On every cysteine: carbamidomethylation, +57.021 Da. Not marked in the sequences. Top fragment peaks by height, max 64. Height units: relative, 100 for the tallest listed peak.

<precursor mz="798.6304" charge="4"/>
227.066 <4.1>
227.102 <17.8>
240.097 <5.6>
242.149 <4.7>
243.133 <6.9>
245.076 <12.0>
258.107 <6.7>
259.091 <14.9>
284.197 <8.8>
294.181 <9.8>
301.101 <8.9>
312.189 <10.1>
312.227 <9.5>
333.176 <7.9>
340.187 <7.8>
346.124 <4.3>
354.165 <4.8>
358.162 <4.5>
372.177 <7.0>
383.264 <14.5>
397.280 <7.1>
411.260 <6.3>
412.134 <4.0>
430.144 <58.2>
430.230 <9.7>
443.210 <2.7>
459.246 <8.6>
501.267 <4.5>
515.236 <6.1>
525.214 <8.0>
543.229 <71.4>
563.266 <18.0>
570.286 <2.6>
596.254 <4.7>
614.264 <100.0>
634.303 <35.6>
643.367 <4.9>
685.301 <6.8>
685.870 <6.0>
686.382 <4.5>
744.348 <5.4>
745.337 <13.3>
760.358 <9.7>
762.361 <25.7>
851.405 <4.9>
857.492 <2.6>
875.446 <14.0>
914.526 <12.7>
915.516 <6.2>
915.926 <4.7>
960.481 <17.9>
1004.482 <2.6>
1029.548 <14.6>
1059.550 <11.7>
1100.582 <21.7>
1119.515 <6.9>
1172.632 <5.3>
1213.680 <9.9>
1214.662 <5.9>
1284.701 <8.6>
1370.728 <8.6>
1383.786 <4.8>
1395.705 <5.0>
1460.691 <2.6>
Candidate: ALEQQVEEM(ox)RTQLEELEDELQATEDAK [90%]
Formula: C131H215N35O55S
Matched intensity: 18%
Cleavages seen: 10 of 26
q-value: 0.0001
Observed mass: 3190.492 Da
Order not shown by the fragments: A1-Q5, V6-E14, L16-E17, T23-E24, D25-K27
Peak assignments: 634.303 = y6 | 762.361 = y7 | 563.266 = y5 | 875.446 = y8 | 745.337 = y7-NH3 | 333.176 = y3 | 1119.515 = y10 | 744.348 = y7-H2O | 851.405 = b14++ | 915.926 = b15++ | 1004.482 = y9 | 570.286 = b5

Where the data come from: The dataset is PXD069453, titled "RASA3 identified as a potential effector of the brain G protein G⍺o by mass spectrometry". The analysed material came from Mus musculus. Recorded for this sample: material: whole brain lysate immunoprecipitate; treatment: anti-Gαo IP, GDP; dose: 100 µM nucleotide; extract: gel plug in-gel tryptic digest. The protein sample was treated with trypsin for digestion. Instrument of acquisition: Q Exactive Plus.